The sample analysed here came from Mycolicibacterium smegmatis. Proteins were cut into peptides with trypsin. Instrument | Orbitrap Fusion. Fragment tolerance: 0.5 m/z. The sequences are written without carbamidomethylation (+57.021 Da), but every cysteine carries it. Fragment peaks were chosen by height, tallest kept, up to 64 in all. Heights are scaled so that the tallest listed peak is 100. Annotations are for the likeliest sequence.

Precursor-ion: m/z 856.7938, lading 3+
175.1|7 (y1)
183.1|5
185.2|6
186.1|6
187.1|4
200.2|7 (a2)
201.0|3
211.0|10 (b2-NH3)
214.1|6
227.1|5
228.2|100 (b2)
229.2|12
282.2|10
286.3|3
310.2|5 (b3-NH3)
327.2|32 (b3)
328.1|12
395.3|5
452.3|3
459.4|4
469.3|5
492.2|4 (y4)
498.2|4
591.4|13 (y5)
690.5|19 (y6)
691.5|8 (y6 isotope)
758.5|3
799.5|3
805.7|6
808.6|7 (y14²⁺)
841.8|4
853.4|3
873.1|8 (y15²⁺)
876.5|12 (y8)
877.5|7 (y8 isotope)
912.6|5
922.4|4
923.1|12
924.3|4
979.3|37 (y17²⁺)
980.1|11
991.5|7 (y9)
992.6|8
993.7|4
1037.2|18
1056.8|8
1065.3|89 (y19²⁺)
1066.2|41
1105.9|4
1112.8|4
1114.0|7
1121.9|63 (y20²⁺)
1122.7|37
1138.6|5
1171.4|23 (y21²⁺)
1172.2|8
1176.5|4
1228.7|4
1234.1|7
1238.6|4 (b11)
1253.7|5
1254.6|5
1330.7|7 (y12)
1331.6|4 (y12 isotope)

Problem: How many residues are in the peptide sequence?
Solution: Residues: 23.

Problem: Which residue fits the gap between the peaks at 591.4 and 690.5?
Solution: A gap of 99.1 fits valine (V), residue mass 99.1.

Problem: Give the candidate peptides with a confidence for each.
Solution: LNVIGDLVEREPELDADVVFGIR
Reliability: 99%